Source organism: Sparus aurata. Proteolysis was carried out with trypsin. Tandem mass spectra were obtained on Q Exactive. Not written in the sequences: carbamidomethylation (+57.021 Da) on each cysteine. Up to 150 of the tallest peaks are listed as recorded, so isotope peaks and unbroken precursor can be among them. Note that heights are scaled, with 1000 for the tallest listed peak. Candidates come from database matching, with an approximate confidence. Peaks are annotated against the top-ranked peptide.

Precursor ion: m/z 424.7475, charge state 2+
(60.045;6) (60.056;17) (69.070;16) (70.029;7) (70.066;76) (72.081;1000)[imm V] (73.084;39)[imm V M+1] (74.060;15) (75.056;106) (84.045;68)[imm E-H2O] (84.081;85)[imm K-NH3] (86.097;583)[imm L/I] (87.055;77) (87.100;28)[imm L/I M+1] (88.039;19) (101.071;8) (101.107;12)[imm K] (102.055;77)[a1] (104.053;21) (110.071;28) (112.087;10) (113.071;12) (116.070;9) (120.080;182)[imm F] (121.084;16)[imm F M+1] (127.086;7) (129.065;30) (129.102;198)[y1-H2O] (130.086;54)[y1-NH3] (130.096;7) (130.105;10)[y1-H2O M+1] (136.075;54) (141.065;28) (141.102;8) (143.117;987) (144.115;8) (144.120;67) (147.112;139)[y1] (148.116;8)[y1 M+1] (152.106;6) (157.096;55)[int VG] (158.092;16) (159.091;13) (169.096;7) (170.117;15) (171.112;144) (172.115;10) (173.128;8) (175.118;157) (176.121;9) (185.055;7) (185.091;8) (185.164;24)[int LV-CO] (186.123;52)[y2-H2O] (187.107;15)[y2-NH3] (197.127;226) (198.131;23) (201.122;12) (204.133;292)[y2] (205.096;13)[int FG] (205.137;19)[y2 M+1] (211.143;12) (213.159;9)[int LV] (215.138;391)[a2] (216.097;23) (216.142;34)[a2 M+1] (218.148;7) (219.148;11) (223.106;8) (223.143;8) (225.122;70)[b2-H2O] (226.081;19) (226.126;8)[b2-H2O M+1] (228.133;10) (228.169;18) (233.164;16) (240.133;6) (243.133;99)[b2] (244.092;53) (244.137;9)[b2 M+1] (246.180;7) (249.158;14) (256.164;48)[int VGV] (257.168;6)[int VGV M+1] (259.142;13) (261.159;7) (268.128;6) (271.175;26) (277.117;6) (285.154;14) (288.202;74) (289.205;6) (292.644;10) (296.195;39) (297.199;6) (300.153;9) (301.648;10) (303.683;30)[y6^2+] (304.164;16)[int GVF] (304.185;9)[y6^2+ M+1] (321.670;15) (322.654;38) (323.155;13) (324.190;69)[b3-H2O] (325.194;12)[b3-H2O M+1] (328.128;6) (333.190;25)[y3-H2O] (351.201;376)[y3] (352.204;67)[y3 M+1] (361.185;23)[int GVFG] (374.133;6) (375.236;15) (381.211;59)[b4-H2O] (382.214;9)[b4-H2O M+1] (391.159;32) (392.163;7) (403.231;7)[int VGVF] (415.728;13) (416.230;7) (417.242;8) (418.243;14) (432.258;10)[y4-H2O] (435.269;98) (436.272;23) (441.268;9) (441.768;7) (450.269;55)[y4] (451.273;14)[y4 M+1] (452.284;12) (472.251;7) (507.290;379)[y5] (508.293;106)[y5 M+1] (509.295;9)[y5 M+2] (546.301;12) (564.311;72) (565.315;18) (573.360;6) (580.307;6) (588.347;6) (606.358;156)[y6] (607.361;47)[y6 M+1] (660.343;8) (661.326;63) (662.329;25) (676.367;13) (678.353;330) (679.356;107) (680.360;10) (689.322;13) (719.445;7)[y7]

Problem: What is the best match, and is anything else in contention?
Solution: {"ELVGVFGK": "99%"}

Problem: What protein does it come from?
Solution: Nuclear GTPase SLIP-GC-like (LOC115574915, A0A671Y5L5), residues 175 to 182.